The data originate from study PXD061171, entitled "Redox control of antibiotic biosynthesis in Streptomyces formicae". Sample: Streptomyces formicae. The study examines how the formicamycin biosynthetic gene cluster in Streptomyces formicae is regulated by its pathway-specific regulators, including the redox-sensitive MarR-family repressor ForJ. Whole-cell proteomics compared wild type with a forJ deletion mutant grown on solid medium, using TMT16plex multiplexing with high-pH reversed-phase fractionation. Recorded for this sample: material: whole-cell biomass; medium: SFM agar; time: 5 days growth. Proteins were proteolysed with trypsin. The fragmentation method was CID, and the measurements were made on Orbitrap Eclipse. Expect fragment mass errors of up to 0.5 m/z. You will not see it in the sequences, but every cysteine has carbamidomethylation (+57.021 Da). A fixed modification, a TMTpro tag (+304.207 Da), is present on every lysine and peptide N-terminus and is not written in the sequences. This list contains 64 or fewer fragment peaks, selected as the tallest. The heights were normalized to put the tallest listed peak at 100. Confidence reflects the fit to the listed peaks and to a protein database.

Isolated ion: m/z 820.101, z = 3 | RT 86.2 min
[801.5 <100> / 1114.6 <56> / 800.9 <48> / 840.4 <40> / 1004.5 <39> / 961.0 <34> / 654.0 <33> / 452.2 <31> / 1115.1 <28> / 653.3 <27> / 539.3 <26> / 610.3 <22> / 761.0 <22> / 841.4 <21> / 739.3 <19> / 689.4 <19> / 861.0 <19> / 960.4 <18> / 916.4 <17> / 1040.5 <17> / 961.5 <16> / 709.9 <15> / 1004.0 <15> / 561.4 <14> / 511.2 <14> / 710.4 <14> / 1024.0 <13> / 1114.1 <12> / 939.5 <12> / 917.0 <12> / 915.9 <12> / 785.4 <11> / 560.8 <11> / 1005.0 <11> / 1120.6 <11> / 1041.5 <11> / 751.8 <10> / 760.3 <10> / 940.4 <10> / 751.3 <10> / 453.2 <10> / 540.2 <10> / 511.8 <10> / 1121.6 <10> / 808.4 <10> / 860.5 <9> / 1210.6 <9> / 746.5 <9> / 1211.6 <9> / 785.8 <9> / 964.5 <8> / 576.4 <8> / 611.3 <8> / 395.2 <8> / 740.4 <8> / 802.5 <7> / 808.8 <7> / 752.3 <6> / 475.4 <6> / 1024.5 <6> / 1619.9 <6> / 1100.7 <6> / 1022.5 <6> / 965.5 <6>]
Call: EALQAFGVQGLTVTEASGYGR [almost certain]
Calculated monoisotopic mass: 2457.2824 Da | Matched intensity: 51% | Bonds covered: 14 of 20 | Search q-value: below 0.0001 | Protein match: Nitrogen regulatory protein P-II (KY5_5768, A0A291QGZ7) | Organism: Streptomyces formicae | Order not fixed by the main ion series: E1-Q4, A5-F6, G7-V8, G20-R21
Ion assignments:
b19^2+: 1114.6
b13-H2O^2+: 800.9
y8: 840.4
b16^2+: 961.0
y4: 452.2
b10^2+: 653.3
y5: 539.3
y6: 610.3
y8 isotope: 841.4
y7: 739.3
b14^2+: 861.0
y10: 1040.5
b11^2+: 709.9
b17^2+ or y20-H2O^2+: 1004.0
y9: 939.5
b8: 1120.6
y10 isotope: 1041.5
b12^2+: 760.3
y4 isotope: 453.2
y5 isotope: 540.2
y10-H2O^2+ or b7^2+: 511.8
b8 isotope: 1121.6
y12: 1210.6
b4: 746.5
y12 isotope: 1211.6
b6: 964.5
y6 isotope: 611.3
y3: 395.2
y7 isotope: 740.4
y10-H2O: 1022.5
b6 isotope: 965.5